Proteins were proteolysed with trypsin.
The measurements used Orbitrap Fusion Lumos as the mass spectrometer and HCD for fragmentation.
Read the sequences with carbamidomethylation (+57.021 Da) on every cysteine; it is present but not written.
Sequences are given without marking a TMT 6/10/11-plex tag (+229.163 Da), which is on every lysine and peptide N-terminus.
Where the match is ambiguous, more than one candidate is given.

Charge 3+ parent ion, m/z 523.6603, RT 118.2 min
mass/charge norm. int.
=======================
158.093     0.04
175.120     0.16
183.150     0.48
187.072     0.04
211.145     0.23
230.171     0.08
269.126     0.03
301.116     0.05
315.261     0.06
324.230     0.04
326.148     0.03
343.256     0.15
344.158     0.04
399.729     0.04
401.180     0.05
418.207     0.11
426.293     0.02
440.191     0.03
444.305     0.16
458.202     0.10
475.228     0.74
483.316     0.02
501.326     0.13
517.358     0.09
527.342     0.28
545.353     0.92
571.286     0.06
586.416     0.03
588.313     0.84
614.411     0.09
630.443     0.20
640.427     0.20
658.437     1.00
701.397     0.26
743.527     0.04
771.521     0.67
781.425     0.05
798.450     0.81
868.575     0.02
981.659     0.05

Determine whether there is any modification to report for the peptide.
None to report.

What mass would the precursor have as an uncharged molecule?
From (m/z − 1.00728) × 3 we get 1567.959 Da.

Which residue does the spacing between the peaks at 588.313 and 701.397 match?
The distance between the peaks is 113.084, which fits the residue mass of leucine or isoleucine (L/I), 113.084.

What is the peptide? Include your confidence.
ITTILPILGGGER - 99%

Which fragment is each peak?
{"y1-17": 158.093, "y1": 175.120, "internal LP-28": 183.150, "internal GE": 187.072, "internal LP": 211.145, "tag ion": 230.171, "internal GGGE": 301.116, "a1": 315.261, "internal ILP": 324.230, "b1": 343.256, "y3-17": 344.158, "y8(2+)": 399.729, "y4-17": 401.180, "y4": 418.207, "b2-18": 426.293, "b2": 444.305, "y5-17": 458.202, "y5": 475.228, "a3": 517.358, "b3-18": 527.342, "b3": 545.353, "y6-17": 571.286, "y6": 588.313, "a4": 630.443, "b4-18": 640.427, "b4": 658.437, "y7": 701.397, "a5": 743.527, "b5": 771.521, "y8-17": 781.425, "y8": 798.450, "b6": 868.575, "b7": 981.659}

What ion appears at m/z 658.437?
m/z 658.437 = b4; the first 4 residues (ITTI), charge 1+.

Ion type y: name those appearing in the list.
y1, y4, y5, y6, y7 and y8.

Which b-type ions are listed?
b1, b2, b3, b4, b5, b6 and b7.

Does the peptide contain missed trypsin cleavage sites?
No missed cleavages.